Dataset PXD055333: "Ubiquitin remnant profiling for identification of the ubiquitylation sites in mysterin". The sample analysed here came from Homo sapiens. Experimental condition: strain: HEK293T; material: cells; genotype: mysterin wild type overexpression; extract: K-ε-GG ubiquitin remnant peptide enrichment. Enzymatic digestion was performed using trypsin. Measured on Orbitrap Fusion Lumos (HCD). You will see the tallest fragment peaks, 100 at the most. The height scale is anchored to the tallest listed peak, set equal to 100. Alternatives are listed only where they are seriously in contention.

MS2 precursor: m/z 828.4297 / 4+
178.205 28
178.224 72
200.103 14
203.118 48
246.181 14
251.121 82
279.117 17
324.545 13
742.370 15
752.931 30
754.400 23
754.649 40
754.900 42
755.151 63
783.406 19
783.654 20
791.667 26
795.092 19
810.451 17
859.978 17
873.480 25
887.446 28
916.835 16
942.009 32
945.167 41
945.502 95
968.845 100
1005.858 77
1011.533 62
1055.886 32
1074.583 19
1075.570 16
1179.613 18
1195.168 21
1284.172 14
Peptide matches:
- FMQASEDLLKEHYVDLK[GG]DRPFFAGLVK, 0.70
- FMQASEDLLKEHYVDLKDRPFFAGLVK[GG], 0.20
Same sequence; the site is what is uncertain.
Explained peaks (first sequence): 246.181: y2 | 752.931: y12++ | 810.451: y13++ | 859.978: y14++ | 1074.583: y17++ | 1195.168: y19++ | 945.167: y23+++ | 968.845: y24+++ | 1011.533: y25+++ | 791.667: y26++++ | 279.117: b2 | 251.121: a2 | 945.502: y23+++ iso1